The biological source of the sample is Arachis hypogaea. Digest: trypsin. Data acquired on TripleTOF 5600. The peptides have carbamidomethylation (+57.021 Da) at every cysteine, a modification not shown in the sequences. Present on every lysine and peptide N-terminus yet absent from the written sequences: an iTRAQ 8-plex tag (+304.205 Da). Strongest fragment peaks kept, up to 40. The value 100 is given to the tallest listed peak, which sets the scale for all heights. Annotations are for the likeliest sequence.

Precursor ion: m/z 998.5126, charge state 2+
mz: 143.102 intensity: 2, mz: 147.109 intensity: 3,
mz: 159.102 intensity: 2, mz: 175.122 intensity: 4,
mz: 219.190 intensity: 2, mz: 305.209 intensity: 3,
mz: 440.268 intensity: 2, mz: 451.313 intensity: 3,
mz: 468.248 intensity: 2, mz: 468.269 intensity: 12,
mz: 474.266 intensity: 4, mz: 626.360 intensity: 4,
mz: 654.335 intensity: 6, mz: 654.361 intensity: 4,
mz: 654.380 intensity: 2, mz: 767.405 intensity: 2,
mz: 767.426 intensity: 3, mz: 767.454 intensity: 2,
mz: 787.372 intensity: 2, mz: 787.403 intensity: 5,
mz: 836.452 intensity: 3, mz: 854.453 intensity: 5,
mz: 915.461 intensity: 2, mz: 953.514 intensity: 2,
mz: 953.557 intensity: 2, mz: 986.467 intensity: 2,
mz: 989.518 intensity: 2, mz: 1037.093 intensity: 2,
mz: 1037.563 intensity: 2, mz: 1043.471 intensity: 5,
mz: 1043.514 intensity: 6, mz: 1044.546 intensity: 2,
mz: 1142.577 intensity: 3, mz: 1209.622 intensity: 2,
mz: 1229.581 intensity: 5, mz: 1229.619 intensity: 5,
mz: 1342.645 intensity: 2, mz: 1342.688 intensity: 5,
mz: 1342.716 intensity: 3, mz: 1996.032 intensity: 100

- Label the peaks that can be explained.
  175.122 [y1]; 474.266 [y4]; 787.403 [y7]; 915.461 [y8]; 1043.514 [y10]; 1142.577 [y11]; 1229.619 [y12]; 1342.688 [y13]; 468.269 [b1]; 654.361 [b2]; 767.426 [b3]; 953.557 [b5]; 836.452 [b4-H2O]; 626.360 [a2]; 989.518 [precursor-H2O²⁺]

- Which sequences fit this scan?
  #1 YWLSVGAQPSEAVER | 0.99

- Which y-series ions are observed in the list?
  y1, y4, y7, y8, y10, y11, y12 and y13.